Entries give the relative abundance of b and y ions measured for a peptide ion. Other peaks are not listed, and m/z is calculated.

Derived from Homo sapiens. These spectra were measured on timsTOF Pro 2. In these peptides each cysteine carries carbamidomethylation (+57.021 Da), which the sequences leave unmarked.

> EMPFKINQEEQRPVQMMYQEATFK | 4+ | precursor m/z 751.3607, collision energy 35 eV
(294.181, 38) [y(2)+] | (395.229, 56) [y(3)+] | (443.719, 34) [y(7)++] |
(466.266, 44) [y(4)+] | (595.309, 27) [y(5)+] | (638.789, 73) [y(10)++] |
(723.367, 40) [y(6)+] | (863.933, 60) [b(14)++] | (878.929, 50) [y(14)++] |
(886.430, 100) [y(7)+] | (927.962, 26) [b(15)++] | (1007.972, 38) [y(16)++] |
(1017.471, 52) [y(8)+] | (1059.002, 47) [b(17)++] | (1129.022, 57) [y(18)++] |
(1148.511, 10) [y(9)+] | (1185.564, 44) [y(19)++] | (1249.612, 45) [y(20)++]

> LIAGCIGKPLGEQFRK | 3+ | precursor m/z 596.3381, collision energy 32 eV
(227.175, 36) [b(2)+] | (450.282, 14) [y(3)+] | (487.775, 55) [y(8)++] |
(515.265, 45) [b(5)+] | (578.341, 24) [y(4)+] | (580.333, 14) [y(10)++] |
(636.875, 13) [y(11)++] | (707.383, 28) [y(5)+] | (716.890, 100) [y(12)++] |
(745.401, 26) [y(13)++] | (764.405, 47) [y(6)+] | (780.919, 40) [y(14)++] |
(837.461, 14) [y(15)++] | (877.489, 30) [y(7)+] | (910.518, 36) [b(9)+] |
(974.542, 90) [y(8)+] | (1102.637, 13) [y(9)+] | (1159.658, 56) [y(10)+] |
(1272.742, 40) [y(11)+]

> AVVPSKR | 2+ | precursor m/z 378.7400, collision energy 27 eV
(303.214, 5) [y(2)+] | (390.246, 12) [y(3)+] | (454.266, 2) [b(5)+] |
(487.299, 100) [y(4)+] | (586.367, 35) [y(5)+] | (685.436, 2) [y(6)+]

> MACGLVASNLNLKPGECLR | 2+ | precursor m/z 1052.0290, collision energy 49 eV
(363.116, 41) [b(3)+] | (420.137, 45) [b(4)+] | (448.234, 36) [y(3)+] |
(533.221, 58) [b(5)+] | (577.276, 78) [y(4)+] | (632.289, 100) [b(6)+] |
(634.298, 65) [y(5)+] | (703.327, 27) [b(7)+] | (731.350, 51) [y(6)+] |
(790.359, 34) [b(8)+] | (859.445, 34) [y(7)+] | (972.530, 10) [y(8)+] |
(1017.486, 41) [b(10)+] | (1086.572, 70) [y(9)+] | (1199.656, 10) [y(10)+] |
(1244.613, 37) [b(12)+] | (1471.769, 39) [y(13)+]

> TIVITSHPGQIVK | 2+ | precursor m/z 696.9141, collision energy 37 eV
(215.139, 26) [b(2)+] | (246.181, 9) [y(2)+] | (314.207, 57) [b(3)+] |
(359.265, 14) [y(3)+] | (427.292, 4) [b(4)+] | (487.324, 8) [y(4)+] |
(528.339, 18) [b(5)+] | (544.345, 12) [y(5)+] | (615.371, 7) [b(6)+] |
(641.398, 100) [y(6)+] | (752.430, 7) [b(7)+] | (778.457, 23) [y(7)+] |
(865.489, 18) [y(8)+] | (966.537, 42) [y(9)+] | (1034.563, 24) [b(10)+] |
(1079.621, 25) [y(10)+] | (1147.647, 22) [b(11)+] | (1178.689, 28) [y(11)+] |
(1246.715, 4) [b(12)+]

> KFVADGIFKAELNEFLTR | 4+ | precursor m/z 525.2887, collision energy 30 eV
(276.167, 96) [y(2)+] | (375.239, 70) [b(3)+] | (389.251, 100) [y(3)+] |
(536.319, 40) [y(4)+] | (561.303, 60) [b(5)+] | (618.325, 100) [b(6)+] |
(665.362, 63) [y(5)+] | (731.409, 19) [b(7)+] | (878.477, 56) [b(8)+] |
(1077.609, 17) [b(10)+]

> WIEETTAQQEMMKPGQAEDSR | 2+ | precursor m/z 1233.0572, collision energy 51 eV
(262.151, 100) [y(2)+] | (577.258, 57) [y(5)+] | (859.390, 16) [y(8)+] |
(959.447, 64) [b(8)+] | (987.485, 35) [y(9)+]

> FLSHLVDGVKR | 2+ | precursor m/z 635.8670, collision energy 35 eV
(261.160, 73) [b(2)+] | (459.304, 100) [y(4)+] | (485.251, 22) [b(4)+] |
(598.335, 11) [b(5)+] | (673.399, 75) [y(6)+] | (786.483, 56) [y(7)+] |
(923.542, 41) [y(8)+] | (1010.574, 55) [y(9)+]

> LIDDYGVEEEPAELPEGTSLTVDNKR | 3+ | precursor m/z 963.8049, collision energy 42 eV
(342.202, 20) [b(3)+] | (417.257, 9) [y(3)+] | (457.229, 35) [b(4)+] |
(532.284, 12) [y(4)+] | (620.293, 39) [b(5)+] | (631.352, 48) [y(5)+] |
(658.844, 100) [y(12)++] | (677.314, 45) [b(6)+] | (715.386, 89) [y(13)++] |
(732.400, 40) [y(6)+] | (776.383, 23) [b(7)+] | (779.907, 9) [y(14)++] |
(815.426, 40) [y(15)++] | (845.484, 72) [y(7)+] | (863.952, 54) [y(16)++] |
(905.425, 9) [b(8)+] | (928.473, 20) [y(17)++] | (932.516, 21) [y(8)+] |
(992.995, 38) [y(18)++] | (1057.516, 48) [y(19)++] | (1090.585, 33) [y(10)+] |
(1107.050, 9) [y(20)++] | (1135.561, 50) [y(21)++] | (1163.510, 21) [b(10)+] |
(1217.093, 62) [y(22)++] | (1274.606, 27) [y(23)++] | (1316.680, 43) [y(12)+] |
(1332.120, 79) [y(24)++] | (1429.765, 20) [y(13)+] | (1573.727, 35) [b(14)+]

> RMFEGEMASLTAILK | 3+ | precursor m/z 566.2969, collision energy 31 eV
(373.281, 90) [y(3)+] | (476.704, 32) [b(8)++] | (545.366, 100) [y(5)+] |
(564.260, 35) [b(4)+] | (621.281, 69) [b(5)+] | (719.347, 12) [b(13)++] |
(745.482, 54) [y(7)+] | (750.324, 68) [b(6)+] | (881.364, 75) [b(7)+] |
(952.402, 24) [b(8)+]

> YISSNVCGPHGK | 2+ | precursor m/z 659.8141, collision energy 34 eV
(277.155, 45) [b(2)+] | (341.193, 49) [y(3)+] | (495.267, 100) [y(5)+] |
(655.298, 22) [y(6)+] | (664.330, 14) [b(6)+] | (754.366, 23) [y(7)+] |
(868.409, 9) [y(8)+] | (955.441, 59) [y(9)+] | (1042.474, 10) [y(10)+]

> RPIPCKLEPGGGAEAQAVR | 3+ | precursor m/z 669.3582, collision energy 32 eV
(254.161, 13) [b(2)+] | (274.187, 6) [y(2)+] | (345.224, 33) [y(3)+] |
(367.245, 58) [b(3)+] | (433.257, 58) [b(7)++] | (464.298, 6) [b(4)+] |
(473.283, 7) [y(4)+] | (497.779, 34) [b(8)++] | (506.762, 100) [y(11)++] |
(544.320, 22) [y(5)+] | (546.305, 46) [b(9)++] | (571.283, 50) [y(12)++] |
(574.816, 58) [b(10)++] | (603.327, 30) [b(11)++] | (624.329, 51) [b(5)+] |
(673.363, 27) [y(6)+] | (744.400, 29) [y(7)+] | (752.424, 19) [b(6)+] |
(771.888, 7) [y(15)++] | (801.421, 29) [y(8)+] | (858.443, 23) [y(9)+] |
(865.508, 21) [b(7)+] | (876.957, 34) [y(17)++] | (915.464, 23) [y(10)+] |
(916.478, 35) [b(18)++] | (994.550, 71) [b(8)+] | (1012.517, 59) [y(11)+] |
(1141.560, 22) [y(12)+] | (1254.644, 17) [y(13)+]

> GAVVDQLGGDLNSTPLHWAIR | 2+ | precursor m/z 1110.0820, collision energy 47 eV
(359.240, 68) [y(3)+] | (442.230, 54) [b(5)+] | (545.319, 41) [y(4)+] |
(570.288, 63) [b(6)+] | (682.378, 37) [y(5)+] | (683.372, 15) [b(7)+] |
(740.394, 41) [b(8)+] | (797.415, 100) [b(9)+] | (993.563, 15) [y(8)+] |
(1025.526, 37) [b(11)+] | (1080.595, 15) [y(9)+] | (1194.638, 16) [y(10)+] |
(1307.722, 16) [y(11)+] | (1479.770, 76) [y(13)+] | (1536.792, 19) [y(14)+] |
(1537.786, 18) [b(16)+] | (1674.845, 16) [b(17)+]

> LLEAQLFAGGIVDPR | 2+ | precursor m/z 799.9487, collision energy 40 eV
(227.175, 50) [b(2)+] | (272.172, 100) [y(2)+] | (356.218, 67) [b(3)+] |
(387.199, 22) [y(3)+] | (427.255, 29) [b(4)+] | (486.267, 31) [y(4)+] |
(555.314, 30) [b(5)+] | (599.351, 51) [y(5)+] | (656.373, 36) [y(6)+] |
(668.398, 58) [b(6)+] | (713.394, 40) [y(7)+] | (784.431, 36) [y(8)+] |
(886.503, 47) [b(8)+] | (931.500, 50) [y(9)+] | (1000.546, 44) [b(10)+] |
(1044.584, 20) [y(10)+] | (1113.630, 20) [b(11)+] | (1172.642, 22) [y(11)+] |
(1243.679, 25) [y(12)+] | (1372.722, 42) [y(13)+]